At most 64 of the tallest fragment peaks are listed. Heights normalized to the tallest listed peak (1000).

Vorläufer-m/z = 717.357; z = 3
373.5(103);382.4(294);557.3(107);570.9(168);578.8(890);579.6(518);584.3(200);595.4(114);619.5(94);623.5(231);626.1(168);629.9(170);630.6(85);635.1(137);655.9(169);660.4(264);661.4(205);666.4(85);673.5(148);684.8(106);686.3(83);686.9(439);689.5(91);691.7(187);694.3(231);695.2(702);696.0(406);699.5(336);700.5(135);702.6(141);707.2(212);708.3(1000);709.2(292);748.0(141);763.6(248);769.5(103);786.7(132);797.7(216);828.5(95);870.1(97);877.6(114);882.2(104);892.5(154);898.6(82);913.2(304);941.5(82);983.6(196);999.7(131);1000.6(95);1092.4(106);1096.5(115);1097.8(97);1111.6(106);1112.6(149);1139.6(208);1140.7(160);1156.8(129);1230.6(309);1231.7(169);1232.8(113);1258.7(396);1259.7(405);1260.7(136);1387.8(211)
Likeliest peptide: DN[Ammonia-loss]IAC[Carbamidomethyl]VILTFKEPFGTEGR (0.70)
Measured neutral mass: 2149.049 Da
Ions assigned:
373.5(103) [none];382.4(294) [y7²⁺];557.3(107) [b5];570.9(168) [none];578.8(890) [none];579.6(518) [none];584.3(200) [y10²⁺];595.4(114) [none];619.5(94) [none];623.5(231) [none];626.1(168) [none];629.9(170) [b11²⁺];630.6(85) [none];635.1(137) [y11²⁺];655.9(169) [none];660.4(264) [none];661.4(205) [none];666.4(85) [y6];673.5(148) [none];684.8(106) [none];686.3(83) [none];686.9(439) [none];689.5(91) [none];691.7(187) [y12²⁺];694.3(231) [none];695.2(702) [none];696.0(406) [none];699.5(336) [none];700.5(135) [none];702.6(141) [none];707.2(212) [none];708.3(1000) [none];709.2(292) [none];748.0(141) [y13²⁺];763.6(248) [y7];769.5(103) [b7];786.7(132) [none];797.7(216) [y14²⁺];828.5(95) [none];870.1(97) [none];877.6(114) [y15²⁺];882.2(104) [none];892.5(154) [y8];898.6(82) [none];913.2(304) [y16²⁺];941.5(82) [none];983.6(196) [b9];999.7(131) [none];1000.6(95) [none];1092.4(106) [none];1096.5(115) [none];1097.8(97) [none];1111.6(106) [none];1112.6(149) [none];1139.6(208) [none];1140.7(160) [none];1156.8(129) [none];1230.6(309) [none];1231.7(169) [none];1232.8(113) [none];1258.7(396) [b11];1259.7(405) [none];1260.7(136) [none];1387.8(211) [b12]

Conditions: The sample is from Homo sapiens. Sample details: strain: HEK293T; material: Flag-immunopurified G6PD from cells; genotype: G6PD site-specific acetyl-lysine K89; extract: in-gel trypsin digest of G6PD band. The digestion used trypsin. MS instrument: LTQ Orbitrap | fragmentation: CID. MS2 resolution: low (0.5 m/z tolerance).